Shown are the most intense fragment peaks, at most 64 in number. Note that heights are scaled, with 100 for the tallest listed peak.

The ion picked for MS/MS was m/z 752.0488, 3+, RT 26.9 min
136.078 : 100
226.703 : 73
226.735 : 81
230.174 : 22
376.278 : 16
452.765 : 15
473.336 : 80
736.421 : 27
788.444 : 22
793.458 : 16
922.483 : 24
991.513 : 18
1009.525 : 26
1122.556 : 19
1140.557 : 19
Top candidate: [TMT6plex]-ETLYGESMYYGEEPK[TMT6plex]
Estimated probability: 0.99
PTMs: a TMT 6/10/11-plex tag on the N-terminus and a TMT 6/10/11-plex tag on K15; Theoretical neutral mass: 2253.0917 Da; Precursor mass error: +14.6 ppm; Share of listed intensity explained: 67%; Cleavages seen: 7 of 14; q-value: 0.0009; Protein match: UBX domain-containing protein (AXX17_At1g15170, A0A178W5W8); Position in protein: 103-117; Neutral mass: 2253.125 Da
Peak labels: 376.28 (y1) | 473.34 (y2) | 788.44 (y5) | 736.42 (b4) | 922.48 (b6) | 1009.53 (b7) | 1140.56 (b8) | 991.51 (b7-H2O) | 1122.56 (b8-H2O) | 136.08 (imm. Y) | 230.17 (cleaved tag)

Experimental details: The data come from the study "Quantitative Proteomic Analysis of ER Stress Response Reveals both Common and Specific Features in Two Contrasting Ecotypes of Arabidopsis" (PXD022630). The sample was prepared from Arabidopsis thaliana. Sample conditions: material: whole seedlings. Proteins were proteolysed with trypsin. Mass spectrometer Q Exactive, fragmentation HCD.